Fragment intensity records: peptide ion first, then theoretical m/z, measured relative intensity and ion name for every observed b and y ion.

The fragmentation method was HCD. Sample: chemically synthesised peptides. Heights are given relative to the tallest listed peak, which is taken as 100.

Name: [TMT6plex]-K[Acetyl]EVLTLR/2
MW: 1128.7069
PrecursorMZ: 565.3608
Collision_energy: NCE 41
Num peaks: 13
175.119 100 y1
251.671 2 y4 2+
288.203 8 y2
301.205 10 y5 2+
389.251 4 y3
400.276 20 b1
502.335 8 y4
529.318 29 b2
601.403 12 y5
628.387 22 b3
730.446 3 y6
741.471 7 b4
842.518 2 b5

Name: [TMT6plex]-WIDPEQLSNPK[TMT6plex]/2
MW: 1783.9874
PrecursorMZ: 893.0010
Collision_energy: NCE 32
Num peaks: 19
376.276 5 y1
416.250 23 b1
473.328 49 y2
529.334 16 b2
571.324 2 y8 2+
587.371 8 y3
644.361 100 b3
674.403 12 y4
787.488 6 y5
870.456 7 b5
915.546 6 y6
998.514 6 b6
1044.589 1 y7
1111.599 6 b7
1141.641 64 y8
1198.631 5 b8
1256.668 11 y9
1312.673 12 b9
1369.752 7 y10

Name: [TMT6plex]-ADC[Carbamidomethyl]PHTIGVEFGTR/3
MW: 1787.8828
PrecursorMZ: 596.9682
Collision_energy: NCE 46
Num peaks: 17
175.119 61 y1
276.167 2 y2
301.207 13 b1
333.188 6 y3
405.692 14 b5 2+
416.234 98 b2
456.216 9 b6 2+
480.257 23 y4
490.264 12 y9 2+
541.269 3 b8 2+
576.265 100 b3
609.299 5 y5
673.318 8 b4
708.367 4 y6
765.389 20 y7
878.473 11 y8
979.521 10 y9

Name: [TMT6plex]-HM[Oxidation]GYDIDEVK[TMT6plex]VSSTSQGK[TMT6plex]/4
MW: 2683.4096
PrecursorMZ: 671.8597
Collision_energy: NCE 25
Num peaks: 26
376.276 17 y1
425.192 50 b5 2+
433.297 100 y2
481.734 17 b6 2+
539.247 33 b7 2+
554.957 100 b10 3+
561.356 50 y3
587.980 67 b11 3+
603.769 50 b8 2+
616.990 33 b12 3+
648.388 33 y4
651.030 17 y14 3+
653.303 33 b9 2+
690.417 50 y9 2+
739.951 17 y10 2+
749.435 17 y5
804.472 17 y11 2+
831.932 33 b10 2+
836.468 17 y6
861.986 33 y12 2+
881.466 17 b11 2+
923.500 17 y7
924.982 33 b12 2+
968.498 17 b13 2+
1019.022 17 b14 2+
1062.538 17 b15 2+